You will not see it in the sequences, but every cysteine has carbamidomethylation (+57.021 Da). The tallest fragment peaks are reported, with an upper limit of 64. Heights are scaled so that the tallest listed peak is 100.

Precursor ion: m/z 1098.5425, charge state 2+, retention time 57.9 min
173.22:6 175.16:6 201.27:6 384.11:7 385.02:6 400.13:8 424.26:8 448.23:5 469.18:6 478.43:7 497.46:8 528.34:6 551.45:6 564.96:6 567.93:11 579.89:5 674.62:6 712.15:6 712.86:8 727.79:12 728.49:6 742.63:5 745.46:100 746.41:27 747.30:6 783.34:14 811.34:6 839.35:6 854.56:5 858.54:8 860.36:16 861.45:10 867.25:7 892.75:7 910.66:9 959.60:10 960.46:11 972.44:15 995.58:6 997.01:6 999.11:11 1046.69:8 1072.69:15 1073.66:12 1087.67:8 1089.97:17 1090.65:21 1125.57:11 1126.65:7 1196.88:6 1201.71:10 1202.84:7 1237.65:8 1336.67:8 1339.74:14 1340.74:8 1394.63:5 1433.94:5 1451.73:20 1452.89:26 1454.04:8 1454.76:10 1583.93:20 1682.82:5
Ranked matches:
1. SLVNTVEDHEIVDPAVSSER, almost certain
PTMs: none; Molecular formula: C92H150N26O36; Mass error: -0.1 ppm; Share of listed intensity explained: 45%; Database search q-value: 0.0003; Observed mass: 2195.070 Da; Order taken from the database: S1-L2, V3-E7, P14-V16, S17-E19
What each peak is: 175.16 -> y1, 478.43 -> y4, 745.46 -> y7, 860.36 -> y8, 959.60 -> y9, 1072.69 -> y10, 1201.71 -> y11, 727.79 -> y13++, 201.27 -> b2, 858.54 -> b8, 995.58 -> b9, 1237.65 -> b11, 1336.67 -> b12, 1451.73 -> b13, 728.49 -> y7-NH3, 497.46 -> b5-H2O, 1433.94 -> b13-H2O, 173.22 -> a2, 746.41 -> y7 13C, 861.45 -> y8 13C, 1073.66 -> y10 13C, 1202.84 -> y11 13C

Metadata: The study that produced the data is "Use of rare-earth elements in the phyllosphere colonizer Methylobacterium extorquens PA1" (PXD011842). Species sampled: Methylorubrum extorquens PA1. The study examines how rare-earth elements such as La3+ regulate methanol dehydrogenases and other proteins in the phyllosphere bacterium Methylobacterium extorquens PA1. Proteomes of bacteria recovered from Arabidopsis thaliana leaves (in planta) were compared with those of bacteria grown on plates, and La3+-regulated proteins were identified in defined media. Recorded for this sample: strain: PA1; material: bacterial cells. Peptides were generated by digestion with trypsin. Fragmentation was carried out by HCD, with Orbitrap Fusion as the instrument. Fragment tolerance: 0.5 m/z.